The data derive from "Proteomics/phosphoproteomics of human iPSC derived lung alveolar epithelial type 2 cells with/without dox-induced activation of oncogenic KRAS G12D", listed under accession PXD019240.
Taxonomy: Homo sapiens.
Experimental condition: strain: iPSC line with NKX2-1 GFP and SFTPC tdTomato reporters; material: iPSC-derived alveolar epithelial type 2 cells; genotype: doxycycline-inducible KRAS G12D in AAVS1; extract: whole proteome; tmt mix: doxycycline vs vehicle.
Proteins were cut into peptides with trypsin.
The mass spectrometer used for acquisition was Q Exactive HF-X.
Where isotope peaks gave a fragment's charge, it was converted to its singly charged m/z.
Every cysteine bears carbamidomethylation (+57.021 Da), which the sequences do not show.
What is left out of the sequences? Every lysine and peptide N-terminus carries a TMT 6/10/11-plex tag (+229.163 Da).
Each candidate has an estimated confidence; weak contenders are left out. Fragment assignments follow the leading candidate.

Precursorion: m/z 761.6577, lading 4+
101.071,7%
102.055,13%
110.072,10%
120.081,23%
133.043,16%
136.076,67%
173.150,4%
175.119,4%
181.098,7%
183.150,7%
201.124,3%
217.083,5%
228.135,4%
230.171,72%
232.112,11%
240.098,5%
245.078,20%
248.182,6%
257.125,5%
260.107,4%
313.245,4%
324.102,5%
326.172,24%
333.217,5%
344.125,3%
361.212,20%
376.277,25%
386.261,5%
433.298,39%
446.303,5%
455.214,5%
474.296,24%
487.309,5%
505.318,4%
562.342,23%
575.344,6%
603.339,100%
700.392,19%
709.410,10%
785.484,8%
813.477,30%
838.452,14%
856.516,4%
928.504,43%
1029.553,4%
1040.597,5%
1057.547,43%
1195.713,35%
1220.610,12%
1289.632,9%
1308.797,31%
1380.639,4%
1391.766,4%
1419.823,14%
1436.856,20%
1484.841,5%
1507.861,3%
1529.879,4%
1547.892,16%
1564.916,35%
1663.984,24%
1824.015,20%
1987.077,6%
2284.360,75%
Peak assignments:
y1	376.277
y2	433.298
y3	562.342
y4	709.410
y5	838.452
y6	1195.713
y7	1308.797
y8	1436.856
y9	1564.916
y10	1663.984
y11	1824.015
y12	1987.077
b1	361.212
b2	474.296
b3	603.339
b4	700.392
b5	813.477
b6	928.504
b7	1057.547
b8	1220.610
b9	1380.639
y8-NH3	1419.823
y9-NH3	1547.892
a1	333.217
a2	446.303
a3	575.344
a5	785.484
a7	1029.553
int(DE-CO)	217.083
int(VQ)	228.135
int(CV-CO)	232.112
int(DE)	245.078
int(QQ)	257.125
int(CV)	260.107
int(YC)	324.102
int(PID)	326.172
int(EPID)	455.214
int(KE)	487.309
Imm-Q	101.071
Imm-E	102.055
Imm-F	120.081
Imm-C(cam)	133.043
Imm-Y	136.076
tag ion	230.171
Best candidate: MIEPIDEYCVQQLKEFEGK (confidence 99%)
Elemental formula: C128[13C]12H222N27[15N]3O40S2
Theoretical neutral mass: 3042.6015 Da
Cleavages seen: 18 of 18
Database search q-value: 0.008
Protein match: Heat shock protein HSP 90-alpha (HSP90AA1, P07900)
Species: Homo sapiens
Observed mass: 3042.602 Da
Cleavage: one end was not made by the enzyme
Residues whose order the peaks leave open: none